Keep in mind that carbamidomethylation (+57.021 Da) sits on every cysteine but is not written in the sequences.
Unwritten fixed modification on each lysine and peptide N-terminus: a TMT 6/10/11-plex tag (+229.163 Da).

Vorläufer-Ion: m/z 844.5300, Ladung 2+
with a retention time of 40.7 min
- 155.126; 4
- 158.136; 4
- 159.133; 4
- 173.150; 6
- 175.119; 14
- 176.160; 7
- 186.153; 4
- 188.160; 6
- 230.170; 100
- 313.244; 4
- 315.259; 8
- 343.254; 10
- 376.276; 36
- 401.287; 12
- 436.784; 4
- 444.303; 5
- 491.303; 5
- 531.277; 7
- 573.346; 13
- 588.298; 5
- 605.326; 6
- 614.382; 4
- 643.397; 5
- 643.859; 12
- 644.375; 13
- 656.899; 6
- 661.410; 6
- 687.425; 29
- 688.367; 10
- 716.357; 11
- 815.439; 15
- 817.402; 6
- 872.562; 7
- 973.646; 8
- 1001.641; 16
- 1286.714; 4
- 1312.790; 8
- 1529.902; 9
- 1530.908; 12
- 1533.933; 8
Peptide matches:
#1 LTEAKPVDK (0.90)
Monoisotopic mass: 1687.0489 Da
Error: -2.0 ppm
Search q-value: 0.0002
From protein: Large ribosomal subunit protein bL12m (Mrpl12, Q9DB15)
Location: 137-145
Protein's organism: Mus musculus
Order not shown by the fragments: A4-K5, P6-V7
Matched peaks:
whole tag: 230.17
y1+: 376.28
y4+: 687.43
b5+: 1001.64
b3+: 573.35
b1+: 343.25
b8+: 1312.79
a5+: 973.65
a1+: 315.26
b8++: 656.90
y2+: 491.30
b2+: 444.30
Probably mixed in: GKLDGNQDLIR (2+, m/z 844.00): y1+ 175.12, y3+ 401.29, y5+ 644.38, y7+ 815.44, b4+ 872.56, b8+ 1286.71

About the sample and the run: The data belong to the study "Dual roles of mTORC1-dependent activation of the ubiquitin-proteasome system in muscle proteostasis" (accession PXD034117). In terms of species, the sample is from Mus musculus. The sample was digested using trypsin. Run on Q Exactive HF.